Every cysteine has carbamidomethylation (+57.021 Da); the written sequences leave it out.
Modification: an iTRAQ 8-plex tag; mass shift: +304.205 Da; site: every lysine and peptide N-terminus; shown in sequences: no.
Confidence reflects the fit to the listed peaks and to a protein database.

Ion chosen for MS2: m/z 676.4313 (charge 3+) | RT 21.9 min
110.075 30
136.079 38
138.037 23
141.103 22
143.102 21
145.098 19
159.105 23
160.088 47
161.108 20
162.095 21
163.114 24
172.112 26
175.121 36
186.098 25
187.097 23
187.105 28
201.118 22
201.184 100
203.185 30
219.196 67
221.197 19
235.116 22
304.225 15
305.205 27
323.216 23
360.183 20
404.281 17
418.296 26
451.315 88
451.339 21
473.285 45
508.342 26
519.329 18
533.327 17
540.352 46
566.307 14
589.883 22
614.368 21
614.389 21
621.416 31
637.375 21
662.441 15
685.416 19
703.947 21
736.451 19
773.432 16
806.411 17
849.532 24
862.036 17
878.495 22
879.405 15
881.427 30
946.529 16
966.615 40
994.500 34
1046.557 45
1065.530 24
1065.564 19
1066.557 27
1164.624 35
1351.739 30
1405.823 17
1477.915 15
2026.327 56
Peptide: KTQLVIDAVK (speculative); else KTQIVLDAVK (speculative); else KTQLVLDAVK (speculative)
I/L variants: identical fragment masses.
Measured neutral mass: 2026.272 Da
Annotation, taking the likeliest candidate: 451.315 y1, 540.352 b4^2, 589.883 b5^2, 621.416 y3, 703.947 b7^2, 736.451 y4, 849.532 y5, 966.615 b3, 1477.915 b8

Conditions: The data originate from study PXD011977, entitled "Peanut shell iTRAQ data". The analysed material came from Arachis hypogaea. Sample details: run type: fraction series; material: shell; extract: high-pH reversed-phase peptide fraction; itraq channels: mixed treatment conditions. Proteolytic enzyme: trypsin. MS instrument: TripleTOF 5600.